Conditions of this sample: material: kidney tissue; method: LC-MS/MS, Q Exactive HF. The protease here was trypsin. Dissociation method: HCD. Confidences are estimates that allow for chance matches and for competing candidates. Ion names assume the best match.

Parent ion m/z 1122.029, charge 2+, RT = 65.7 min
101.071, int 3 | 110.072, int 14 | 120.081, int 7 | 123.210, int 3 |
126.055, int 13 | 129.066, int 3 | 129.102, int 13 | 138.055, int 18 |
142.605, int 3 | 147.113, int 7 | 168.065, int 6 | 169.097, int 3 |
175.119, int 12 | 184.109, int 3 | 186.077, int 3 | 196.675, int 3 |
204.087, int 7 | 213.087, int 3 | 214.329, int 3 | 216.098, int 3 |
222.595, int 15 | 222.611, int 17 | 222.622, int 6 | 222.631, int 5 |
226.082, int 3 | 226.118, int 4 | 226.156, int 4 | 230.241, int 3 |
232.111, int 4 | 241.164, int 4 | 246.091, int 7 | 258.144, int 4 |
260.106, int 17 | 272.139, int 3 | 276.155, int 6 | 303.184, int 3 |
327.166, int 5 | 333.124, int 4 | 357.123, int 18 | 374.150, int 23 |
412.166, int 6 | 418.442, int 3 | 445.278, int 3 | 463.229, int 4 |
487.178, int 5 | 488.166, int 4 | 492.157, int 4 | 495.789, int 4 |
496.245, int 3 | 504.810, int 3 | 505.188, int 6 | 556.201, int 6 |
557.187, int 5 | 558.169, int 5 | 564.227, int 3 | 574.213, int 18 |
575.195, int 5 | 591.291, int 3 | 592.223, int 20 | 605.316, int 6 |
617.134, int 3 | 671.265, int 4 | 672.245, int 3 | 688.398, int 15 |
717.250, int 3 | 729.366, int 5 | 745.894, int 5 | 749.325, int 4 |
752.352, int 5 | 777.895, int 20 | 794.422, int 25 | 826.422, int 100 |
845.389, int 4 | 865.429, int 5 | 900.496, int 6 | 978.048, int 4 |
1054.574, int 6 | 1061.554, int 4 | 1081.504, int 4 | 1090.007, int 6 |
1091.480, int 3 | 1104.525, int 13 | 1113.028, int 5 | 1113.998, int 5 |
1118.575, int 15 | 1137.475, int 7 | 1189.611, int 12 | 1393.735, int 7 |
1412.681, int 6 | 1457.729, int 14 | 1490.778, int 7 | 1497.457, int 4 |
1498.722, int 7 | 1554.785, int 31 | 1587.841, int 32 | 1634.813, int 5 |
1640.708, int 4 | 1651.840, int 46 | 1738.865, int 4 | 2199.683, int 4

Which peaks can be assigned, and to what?
mz,ion
147.113,y1
276.155,y2
605.316,y5
752.352,y6
865.429,y7
1061.554,y9
1118.575,y10
1189.611,y11
1457.729,y14
729.366,y14 2+
1554.785,y15
777.895,y15 2+
1651.840,y16
826.422,y16 2+
1738.865,y17
260.106,b2
374.150,b3
505.188,b4
592.223,b5
129.102,y1-H2O
258.144,y2-H2O
1054.574,y10-CH4SO
1393.735,y14-CH4SO
1490.778,y15-CH4SO
745.894,y15-CH4SO 2+
1587.841,y16-CH4SO
1634.813,y16-NH3
794.422,y16-CH4SO 2+
357.123,b3-NH3
487.178,b4-H2O
488.166,b4-NH3
574.213,b5-H2O
575.195,b5-NH3
671.265,b6-H2O
672.245,b6-NH3
101.071,a1
232.111,a2
564.227,a5
1113.028,p-H2O 2+
129.066,internal AG
226.118,internal AGP
246.091,internal MN
333.124,internal NMS
463.229,internal PPPGN

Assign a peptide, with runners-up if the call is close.
QMNMSPPPGNAGPVIM[+15.9949]SIEEK
Probability correct: 99%